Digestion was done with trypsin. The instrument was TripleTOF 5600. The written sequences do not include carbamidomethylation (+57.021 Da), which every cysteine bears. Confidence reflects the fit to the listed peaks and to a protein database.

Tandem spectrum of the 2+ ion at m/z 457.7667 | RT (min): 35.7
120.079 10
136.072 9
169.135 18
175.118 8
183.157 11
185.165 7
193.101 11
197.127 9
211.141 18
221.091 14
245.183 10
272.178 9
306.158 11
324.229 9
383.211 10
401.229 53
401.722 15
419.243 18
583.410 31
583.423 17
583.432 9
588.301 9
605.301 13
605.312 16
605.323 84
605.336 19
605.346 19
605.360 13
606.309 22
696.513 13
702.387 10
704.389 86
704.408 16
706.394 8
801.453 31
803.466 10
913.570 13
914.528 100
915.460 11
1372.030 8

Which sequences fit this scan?
LPVWIMR
Posterior probability: 99%
Other contenders: none

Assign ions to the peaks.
[(175.118, "y1"), (211.141, "b2"), (306.158, "y2"), (401.229, "y6^2"), (419.243, "y3"), (588.301, "y4-NH3"), (605.323, "y4"), (704.389, "y5"), (801.453, "y6"), (914.528, "prec")]

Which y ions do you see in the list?
y1, y2, y3, y4, y5 and y6.

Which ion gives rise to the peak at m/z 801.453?
m/z: 801.453 | Ion: y6 | Description: the last 6 residues (PVWIMR), charge 1+